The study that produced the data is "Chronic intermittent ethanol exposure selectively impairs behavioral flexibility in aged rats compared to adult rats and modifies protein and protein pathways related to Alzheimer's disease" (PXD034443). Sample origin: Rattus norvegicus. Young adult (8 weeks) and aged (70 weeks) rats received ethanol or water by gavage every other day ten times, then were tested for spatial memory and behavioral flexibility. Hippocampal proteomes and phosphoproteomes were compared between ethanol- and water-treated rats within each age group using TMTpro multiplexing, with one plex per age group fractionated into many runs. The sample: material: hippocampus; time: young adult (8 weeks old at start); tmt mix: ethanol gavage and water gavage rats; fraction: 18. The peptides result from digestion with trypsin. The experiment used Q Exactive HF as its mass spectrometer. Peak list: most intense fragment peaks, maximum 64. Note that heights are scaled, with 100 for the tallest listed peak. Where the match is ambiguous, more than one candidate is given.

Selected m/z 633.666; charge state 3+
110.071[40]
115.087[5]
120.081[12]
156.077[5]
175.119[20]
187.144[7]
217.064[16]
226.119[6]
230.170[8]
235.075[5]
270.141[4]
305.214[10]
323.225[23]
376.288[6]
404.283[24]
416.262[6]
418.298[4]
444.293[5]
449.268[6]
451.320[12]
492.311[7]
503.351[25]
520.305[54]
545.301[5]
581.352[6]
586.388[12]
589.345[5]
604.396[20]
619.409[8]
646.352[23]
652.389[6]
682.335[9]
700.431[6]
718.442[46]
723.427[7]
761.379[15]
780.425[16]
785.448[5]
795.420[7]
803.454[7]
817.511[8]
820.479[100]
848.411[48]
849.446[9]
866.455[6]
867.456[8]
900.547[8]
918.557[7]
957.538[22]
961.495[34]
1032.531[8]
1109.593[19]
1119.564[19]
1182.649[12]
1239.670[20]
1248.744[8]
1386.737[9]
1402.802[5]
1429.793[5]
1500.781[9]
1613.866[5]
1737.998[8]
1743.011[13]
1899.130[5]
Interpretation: (+304.21)-SGAIM(+15.99)SALSDTEIQR
Match confidence: 0.99
Monoisotopic mass: 1897.9740 Da
Explained intensity: 33%
Backbone bonds with an ion: 11 of 14
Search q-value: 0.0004
Observed mass: 1897.976 Da
Identified fragments: [(520.31, "b3+"), (848.41, "y7+"), (961.50, "y8+"), (646.35, "y5+"), (175.12, "y1+"), (1119.56, "y10+"), (780.43, "b5+"), (761.38, "y6+"), (305.21, "intact tag"), (849.45, "b6-H2O+"), (1032.53, "y9+"), (867.46, "b6+"), (803.45, "b6-CH4SO+"), (492.31, "a3+"), (449.27, "b2+"), (416.26, "y3+"), (545.30, "y4+")]